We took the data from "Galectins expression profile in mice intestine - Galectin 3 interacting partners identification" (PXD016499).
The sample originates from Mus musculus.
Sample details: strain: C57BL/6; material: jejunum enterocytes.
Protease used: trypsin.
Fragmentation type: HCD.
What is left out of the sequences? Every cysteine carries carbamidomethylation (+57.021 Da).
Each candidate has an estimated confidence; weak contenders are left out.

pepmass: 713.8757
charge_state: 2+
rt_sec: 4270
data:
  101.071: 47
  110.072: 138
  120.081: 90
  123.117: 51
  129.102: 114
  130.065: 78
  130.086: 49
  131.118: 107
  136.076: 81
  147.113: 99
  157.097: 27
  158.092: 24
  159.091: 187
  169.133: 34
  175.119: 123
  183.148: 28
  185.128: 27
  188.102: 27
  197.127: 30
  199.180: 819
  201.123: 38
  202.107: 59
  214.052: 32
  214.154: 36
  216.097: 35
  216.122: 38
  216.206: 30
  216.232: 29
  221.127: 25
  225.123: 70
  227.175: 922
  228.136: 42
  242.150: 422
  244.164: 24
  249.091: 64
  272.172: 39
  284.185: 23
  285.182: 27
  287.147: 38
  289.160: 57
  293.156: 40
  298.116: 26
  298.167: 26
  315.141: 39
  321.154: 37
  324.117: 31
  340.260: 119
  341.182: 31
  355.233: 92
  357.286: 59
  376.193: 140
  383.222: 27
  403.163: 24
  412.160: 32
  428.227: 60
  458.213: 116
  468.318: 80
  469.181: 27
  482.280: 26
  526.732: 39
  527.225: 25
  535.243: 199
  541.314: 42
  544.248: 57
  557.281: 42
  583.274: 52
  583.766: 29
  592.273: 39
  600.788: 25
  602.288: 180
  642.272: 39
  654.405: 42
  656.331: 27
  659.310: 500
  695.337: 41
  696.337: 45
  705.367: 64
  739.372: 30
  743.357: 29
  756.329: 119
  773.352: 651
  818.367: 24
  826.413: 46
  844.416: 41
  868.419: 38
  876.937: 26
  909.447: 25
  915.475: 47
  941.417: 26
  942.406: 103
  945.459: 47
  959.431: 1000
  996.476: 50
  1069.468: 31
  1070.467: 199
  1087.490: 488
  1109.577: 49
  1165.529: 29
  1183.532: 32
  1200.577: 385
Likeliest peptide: LIIQWNGPESNR [confident, 99%]
Modifications: none; Molecular formula: C63H99N19O19; Matched intensity: 71%; Source protein: Villin-1 (Vil1, Q62468); Position in protein: 173-184; Observed mass: 1425.737 Da; Residues the ladder does not order: P8-E9
Marked peaks: 959.431 y8, 227.175 b2, 199.180 a2, 773.352 y7, 659.310 y6, 1087.490 y9, 242.150 internal IQ, 1200.577 y10, 535.243 y9-18(2+), 1070.467 y9-17, 159.091 imm. W, 602.288 y5, 376.193 y3, 175.119 y1, 756.329 y7-17, 340.260 b3, 942.406 y8-17, 355.233 internal IIQ, 468.318 b4, 705.367 prec-17(2+), 428.227 internal IQW, 289.160 y2, 544.248 y9(2+), 101.071 imm. Q, 541.314 internal IIQW, 592.273 y10-17(2+), 321.154 y6-18(2+), 214.154 internal IQ-28, 941.417 y8-18, 600.788 y10(2+), 158.092 y1-17